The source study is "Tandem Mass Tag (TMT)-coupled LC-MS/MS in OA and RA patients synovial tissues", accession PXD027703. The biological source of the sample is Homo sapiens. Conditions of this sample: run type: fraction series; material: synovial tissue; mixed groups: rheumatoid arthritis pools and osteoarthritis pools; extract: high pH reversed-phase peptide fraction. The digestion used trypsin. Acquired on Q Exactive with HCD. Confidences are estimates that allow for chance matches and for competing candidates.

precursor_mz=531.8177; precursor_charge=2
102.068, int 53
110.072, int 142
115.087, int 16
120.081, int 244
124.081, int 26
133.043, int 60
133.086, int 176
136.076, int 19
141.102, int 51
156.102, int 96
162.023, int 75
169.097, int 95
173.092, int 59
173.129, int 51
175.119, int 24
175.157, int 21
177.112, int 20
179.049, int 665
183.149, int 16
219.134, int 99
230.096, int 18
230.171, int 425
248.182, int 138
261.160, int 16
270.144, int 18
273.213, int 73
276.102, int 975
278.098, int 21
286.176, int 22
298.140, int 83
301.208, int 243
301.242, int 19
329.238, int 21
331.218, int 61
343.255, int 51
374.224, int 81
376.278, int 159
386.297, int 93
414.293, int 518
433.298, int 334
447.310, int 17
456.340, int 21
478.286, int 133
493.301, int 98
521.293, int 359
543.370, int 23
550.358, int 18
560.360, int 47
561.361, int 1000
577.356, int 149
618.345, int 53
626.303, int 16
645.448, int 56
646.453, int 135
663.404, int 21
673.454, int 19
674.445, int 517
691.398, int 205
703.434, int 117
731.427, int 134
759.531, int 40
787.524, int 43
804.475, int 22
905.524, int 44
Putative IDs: {"[TMT6plex]-ALFLLPC[Carbamidomethyl]": "almost certain, 98%"}
PTMs: a TMT 6/10/11-plex tag on the N-terminus and carbamidomethylation on C7 | Monoisotopic mass: 1061.6146 Da | Precursor error: +5.8 ppm | Cleavages seen: 6 of 6 | Measured neutral mass: 1061.621 Da | Order not fixed by the main ion series: none
Assignments: {"F immonium": 120.081, "C(cam) immonium": 133.043, "y1": 179.049, "cleaved tag": 230.171, "int LF": 261.160, "a1": 273.213, "y2": 276.102, "b1": 301.208, "a2": 386.297, "b2": 414.293, "b3": 561.361, "a4": 646.453, "b4": 674.445, "a5": 759.531, "b5": 787.524}